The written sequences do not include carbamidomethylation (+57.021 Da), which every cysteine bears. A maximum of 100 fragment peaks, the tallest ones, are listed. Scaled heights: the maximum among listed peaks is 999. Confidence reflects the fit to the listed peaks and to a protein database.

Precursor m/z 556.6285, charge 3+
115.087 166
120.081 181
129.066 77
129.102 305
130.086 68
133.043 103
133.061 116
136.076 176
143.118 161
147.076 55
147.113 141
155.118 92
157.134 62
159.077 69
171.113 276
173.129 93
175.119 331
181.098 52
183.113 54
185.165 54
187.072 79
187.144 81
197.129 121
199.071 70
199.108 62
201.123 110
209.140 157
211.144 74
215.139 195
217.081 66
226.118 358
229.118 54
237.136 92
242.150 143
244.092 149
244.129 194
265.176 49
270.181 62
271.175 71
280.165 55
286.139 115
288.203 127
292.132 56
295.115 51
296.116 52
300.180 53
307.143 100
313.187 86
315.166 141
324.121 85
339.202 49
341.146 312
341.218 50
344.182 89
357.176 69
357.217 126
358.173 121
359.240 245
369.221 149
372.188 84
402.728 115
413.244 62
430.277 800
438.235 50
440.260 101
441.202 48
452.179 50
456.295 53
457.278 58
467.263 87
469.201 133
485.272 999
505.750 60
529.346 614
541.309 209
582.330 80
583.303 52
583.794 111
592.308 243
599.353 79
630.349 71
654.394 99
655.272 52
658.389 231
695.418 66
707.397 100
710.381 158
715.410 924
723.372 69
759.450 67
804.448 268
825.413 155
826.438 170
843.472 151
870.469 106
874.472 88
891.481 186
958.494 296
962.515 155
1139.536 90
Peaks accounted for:
  175.119 y1
  288.203 y2
  359.240 y3
  430.277 y4
  529.346 y5
  265.176 y5++
  658.389 y6
  715.410 y7
  843.472 y8
  958.494 y9
  592.308 y11++
  244.129 b2
  357.217 b3
  485.272 b5
  582.330 b6
  710.381 b7
  825.413 b8
  505.750 b10++
  1139.536 b11
  271.175 y2-NH3
  826.438 y8-NH3
  583.303 y11-H2O++
  583.794 y11-NH3++
  226.118 b2-H2O
  339.202 b3-H2O
  199.108 b4-NH3++
  467.263 b5-H2O
  457.278 a5
  129.066 int. GA
  143.118 int. LG-CO
  159.077 int. GE-CO
  171.113 int. LG
  187.072 int. GE
  201.123 int. DL-CO
  229.118 int. DL
  242.150 int. LGA
  244.092 int. QD
  286.139 int. DLG
  341.146 int. PQD
  357.176 int. DLGA
  469.201 int. PQDQ
  655.272 int. PQDQGE
Candidates:
1. KDLGAPQDQGEVAALR (near certain, 99%)
PTMs: none
Elemental formula: C70H118N22O25
Calculated mass: 1666.8638 Da
Precursor mass error: -0.1 ppm
Bond coverage: 13 of 15
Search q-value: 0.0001
Neutral mass: 1666.864 Da
Order taken from the database: K1-D2, G4-A5

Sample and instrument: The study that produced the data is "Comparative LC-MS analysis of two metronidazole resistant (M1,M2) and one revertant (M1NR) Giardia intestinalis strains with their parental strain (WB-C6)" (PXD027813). The sample was prepared from Giardia lamblia ATCC 50803. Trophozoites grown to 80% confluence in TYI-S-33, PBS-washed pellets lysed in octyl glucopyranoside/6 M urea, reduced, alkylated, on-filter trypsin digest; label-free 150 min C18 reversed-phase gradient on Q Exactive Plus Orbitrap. Experimental condition: material: trophozoite cells; medium: TYI-S-33; strain: WB-C6; genotype: parental, metronidazole sensitive. Digestion was done with trypsin. MS/MS on Q Exactive Plus, fragmentation by HCD.